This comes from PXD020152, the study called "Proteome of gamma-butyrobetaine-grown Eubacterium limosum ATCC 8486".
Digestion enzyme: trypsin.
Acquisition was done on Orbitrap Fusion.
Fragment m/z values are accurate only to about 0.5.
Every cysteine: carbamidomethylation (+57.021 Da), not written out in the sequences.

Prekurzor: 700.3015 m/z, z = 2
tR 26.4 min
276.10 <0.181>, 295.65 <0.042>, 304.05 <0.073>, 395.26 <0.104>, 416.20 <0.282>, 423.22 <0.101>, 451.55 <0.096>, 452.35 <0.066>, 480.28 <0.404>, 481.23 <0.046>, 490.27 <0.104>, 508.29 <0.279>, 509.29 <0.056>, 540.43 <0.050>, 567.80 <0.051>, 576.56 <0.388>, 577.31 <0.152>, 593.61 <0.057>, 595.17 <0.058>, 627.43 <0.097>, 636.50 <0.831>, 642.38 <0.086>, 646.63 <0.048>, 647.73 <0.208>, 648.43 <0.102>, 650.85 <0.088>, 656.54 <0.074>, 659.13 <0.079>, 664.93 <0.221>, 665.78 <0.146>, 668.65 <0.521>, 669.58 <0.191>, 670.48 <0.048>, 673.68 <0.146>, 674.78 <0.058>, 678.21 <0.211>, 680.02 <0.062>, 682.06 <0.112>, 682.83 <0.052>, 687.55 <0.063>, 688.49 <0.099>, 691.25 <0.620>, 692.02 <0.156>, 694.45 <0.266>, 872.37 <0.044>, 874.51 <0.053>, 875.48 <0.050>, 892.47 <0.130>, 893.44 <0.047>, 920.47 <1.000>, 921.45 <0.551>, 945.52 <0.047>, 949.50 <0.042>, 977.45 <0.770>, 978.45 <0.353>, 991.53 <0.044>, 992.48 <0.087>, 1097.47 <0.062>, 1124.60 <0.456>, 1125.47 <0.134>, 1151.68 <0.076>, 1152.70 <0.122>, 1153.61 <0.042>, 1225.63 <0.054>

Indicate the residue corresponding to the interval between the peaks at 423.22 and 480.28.
The spacing of 57.06 matches glycine (G), whose residue mass is 57.02.

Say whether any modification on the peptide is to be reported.
Yes. The peptide carries the following: oxidation on M3.

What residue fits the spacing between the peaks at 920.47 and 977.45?
The gap is 56.98, which matches glycine (G), residue mass 57.02.

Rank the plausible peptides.
GAM(+15.99)FGPEGEGFER, 0.99

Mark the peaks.
276.10 is b3, 395.26 is a4, 423.22 is b4, 480.28 is b5, 481.23 is b5 13C, 490.27 is y4-H2O, 508.29 is y4, 509.29 is y4 13C, 577.31 is b6, 627.43 is y11-H2O++, 636.50 is y11++, 691.25 is precursor-H2O++, 694.45 is y6, 874.51 is b9-H2O, 892.47 is b9, 893.44 is b9 13C, 920.47 is y8, 921.45 is y8 13C, 949.50 is b10, 977.45 is y9, 978.45 is y9 13C, 1124.60 is y10, 1125.47 is y10 13C, 1225.63 is b12